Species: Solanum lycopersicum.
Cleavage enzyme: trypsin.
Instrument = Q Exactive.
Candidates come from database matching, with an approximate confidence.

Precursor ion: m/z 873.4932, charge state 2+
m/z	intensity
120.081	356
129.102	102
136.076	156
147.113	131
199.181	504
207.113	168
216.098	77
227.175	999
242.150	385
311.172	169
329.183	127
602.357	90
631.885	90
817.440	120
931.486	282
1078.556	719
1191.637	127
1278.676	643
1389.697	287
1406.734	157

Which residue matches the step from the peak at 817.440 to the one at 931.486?
The distance between the peaks is 114.046, which fits the residue mass of asparagine (N), 114.043.

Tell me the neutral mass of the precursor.
(m/z − 1.00728) × 2 = 1744.972 Da.

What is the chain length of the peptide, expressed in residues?
It has 16 residues.

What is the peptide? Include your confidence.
{"ILIQSIFNNTGGEIVK": 0.99}

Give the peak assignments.
imm. F (120.081), y1-H2O (129.102), y1 (147.113), a2 (199.181), internal-QS (216.098), b2 (227.175), internal-IQ (242.150), internal-IQS-H2O (311.172), internal-IQS (329.183), y6 (602.357), y8 (817.440), y9 (931.486), y10 (1078.556), y11 (1191.637), y12 (1278.676), y13-NH3 (1389.697), y13 (1406.734)